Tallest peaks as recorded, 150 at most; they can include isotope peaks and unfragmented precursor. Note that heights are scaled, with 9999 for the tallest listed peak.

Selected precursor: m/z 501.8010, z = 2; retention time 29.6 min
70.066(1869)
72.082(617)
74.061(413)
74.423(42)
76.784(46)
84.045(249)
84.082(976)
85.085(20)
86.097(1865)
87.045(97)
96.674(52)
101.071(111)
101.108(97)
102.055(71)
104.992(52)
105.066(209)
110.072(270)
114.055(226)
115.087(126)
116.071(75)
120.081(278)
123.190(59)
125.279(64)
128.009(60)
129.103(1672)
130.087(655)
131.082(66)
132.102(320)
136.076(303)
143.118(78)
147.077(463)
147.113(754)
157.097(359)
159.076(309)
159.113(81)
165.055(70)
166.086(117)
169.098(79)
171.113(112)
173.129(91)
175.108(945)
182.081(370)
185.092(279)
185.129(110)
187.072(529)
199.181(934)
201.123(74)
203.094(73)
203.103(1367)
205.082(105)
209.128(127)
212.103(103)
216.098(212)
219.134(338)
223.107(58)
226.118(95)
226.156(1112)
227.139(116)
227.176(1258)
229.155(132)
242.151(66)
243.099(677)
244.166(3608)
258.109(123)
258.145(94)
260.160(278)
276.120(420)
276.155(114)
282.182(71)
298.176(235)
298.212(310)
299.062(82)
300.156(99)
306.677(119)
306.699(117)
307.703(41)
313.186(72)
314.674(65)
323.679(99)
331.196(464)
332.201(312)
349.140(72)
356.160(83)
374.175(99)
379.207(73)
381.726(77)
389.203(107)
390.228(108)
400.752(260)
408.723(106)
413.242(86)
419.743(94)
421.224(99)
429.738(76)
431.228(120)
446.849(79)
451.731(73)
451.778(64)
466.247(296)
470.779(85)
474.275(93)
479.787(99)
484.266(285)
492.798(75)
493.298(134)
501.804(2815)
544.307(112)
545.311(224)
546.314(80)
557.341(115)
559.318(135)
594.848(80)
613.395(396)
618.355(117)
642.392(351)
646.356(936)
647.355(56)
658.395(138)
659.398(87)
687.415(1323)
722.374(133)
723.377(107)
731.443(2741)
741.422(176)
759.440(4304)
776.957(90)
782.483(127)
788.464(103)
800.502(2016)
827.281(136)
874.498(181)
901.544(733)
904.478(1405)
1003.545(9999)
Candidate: TTISRSIPK
Probability: 0.99
Runners-up: -
Modifications: none; Mass error: +0.5 ppm; Intensity explained: 53%; Bonds covered: 7 of 8; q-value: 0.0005; Protein match: Mucin-16 (MUC16, Q8WXI7); Protein positions: 4870-4878; Order taken from the database: S4-R5
Ions assigned:
| m/z | ion |
|---|---|
| 70.066 | immonium P |
| 74.061 | a1 |
| 84.082 | immonium K-17 |
| 85.085 | immonium K-17 M+1 |
| 86.097 | immonium L/I |
| 101.108 | immonium K |
| 129.103 | y1-18 |
| 130.087 | y1-17 |
| 147.113 | y1 |
| 173.129 | internal IS-28 |
| 175.108 | a2 |
| 185.092 | b2-18 |
| 201.123 | internal IS |
| 203.103 | b2 |
| 226.156 | y2-18 |
| 227.139 | y2-17 |
| 244.166 | y2 |
| 298.176 | b3-18 |
| 314.674 | b6-18^2 |
| 323.679 | b6^2 |
| 400.752 | y7^2 |
| 419.743 | b8-18^2 |
| 492.798 | parent-18^2 |
| 493.298 | parent-17^2 |
| 501.804 | parent^2 |
| 559.318 | b5 |
| 618.355 | a6 |
| 646.356 | b6 |
| 647.355 | b6 M+1 |
| 687.415 | y6 |
| 731.443 | a7 |
| 741.422 | b7-18 |
| 759.440 | b7 |
| 782.483 | y7-18 |
| 800.502 | y7 |
| 901.544 | y8 |

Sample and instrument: Sample organism: Homo sapiens. Sample conditions: material: ovarian tumor tissue; clinical group: high-grade serous ovarian carcinoma; extract: MHC class I immunoprecipitated peptides (W6/32). No protease digestion was performed before the peptides were measured. Analysis was carried out on Q Exactive HF.